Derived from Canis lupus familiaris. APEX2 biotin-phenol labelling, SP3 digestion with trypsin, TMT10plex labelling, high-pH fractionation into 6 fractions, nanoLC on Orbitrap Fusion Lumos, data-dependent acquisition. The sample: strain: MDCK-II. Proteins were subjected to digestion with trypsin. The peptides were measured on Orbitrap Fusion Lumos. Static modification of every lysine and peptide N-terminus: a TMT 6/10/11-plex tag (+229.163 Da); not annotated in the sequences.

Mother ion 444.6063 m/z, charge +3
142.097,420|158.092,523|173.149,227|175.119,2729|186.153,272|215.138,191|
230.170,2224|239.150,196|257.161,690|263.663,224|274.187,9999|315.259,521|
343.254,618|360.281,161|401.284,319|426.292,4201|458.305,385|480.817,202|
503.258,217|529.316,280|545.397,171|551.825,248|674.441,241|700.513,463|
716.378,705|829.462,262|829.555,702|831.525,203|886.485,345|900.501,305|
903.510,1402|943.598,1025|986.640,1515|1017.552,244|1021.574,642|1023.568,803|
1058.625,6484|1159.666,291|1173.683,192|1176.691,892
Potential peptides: {"IKENDVR": "secure"}
Chemical formula: C52[13C]8H104N14[15N]2O17
Backbone bonds with an ion: 6 of 6
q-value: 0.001
Neutral mass: 1330.797 Da
Order not fixed by the main ion series: none
Fragment assignments:
158.092,y1-NH3
175.119,y1
230.170,intact tag
257.161,y2-NH3
274.187,y2
315.259,a1
343.254,b1
503.258,y4
700.513,b2
716.378,int(KEND)
829.555,b3
943.598,b4
1058.625,b5